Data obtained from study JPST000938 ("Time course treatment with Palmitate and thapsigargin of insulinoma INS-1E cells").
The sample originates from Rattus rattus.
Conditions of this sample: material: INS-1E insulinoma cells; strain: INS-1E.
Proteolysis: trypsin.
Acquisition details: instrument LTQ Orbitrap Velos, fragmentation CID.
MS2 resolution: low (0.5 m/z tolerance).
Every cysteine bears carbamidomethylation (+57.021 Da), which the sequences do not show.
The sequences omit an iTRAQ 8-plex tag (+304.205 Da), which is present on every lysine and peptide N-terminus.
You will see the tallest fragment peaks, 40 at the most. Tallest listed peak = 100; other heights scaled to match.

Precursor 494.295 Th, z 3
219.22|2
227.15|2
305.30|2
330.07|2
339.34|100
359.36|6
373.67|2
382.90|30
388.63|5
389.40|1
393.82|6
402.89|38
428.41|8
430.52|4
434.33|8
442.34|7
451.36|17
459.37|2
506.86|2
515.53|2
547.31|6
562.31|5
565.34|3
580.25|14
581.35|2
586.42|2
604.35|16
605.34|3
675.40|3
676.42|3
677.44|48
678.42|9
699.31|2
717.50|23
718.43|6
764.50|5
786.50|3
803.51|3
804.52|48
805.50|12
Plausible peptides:
- ELGLSPEK (confidence 99%)
PTMs: only the fixed ones | Molecular formula: C52[13C]14H113N15[15N]2O20 | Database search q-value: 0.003 | Residues the ladder does not order: none
Marked peaks: {"y3^2": 339.34, "y3": 677.44, "b5": 804.52, "b5^2": 402.89, "y4^2": 382.90, "b4": 717.50, "y1": 451.36, "b3": 604.35, "y2": 580.25, "b5+i": 805.50, "y3+i": 678.42, "b1": 434.33, "b6-H2O^2": 442.34, "b2": 547.31, "b4^2": 359.36, "b5-H2O^2": 393.82, "b4+i": 718.43, "y2-H2O": 562.31, "y4": 764.50, "b5-H2O": 786.50, "b3+i": 605.34, "b7-H2O^2": 506.86, "y2+i": 581.35}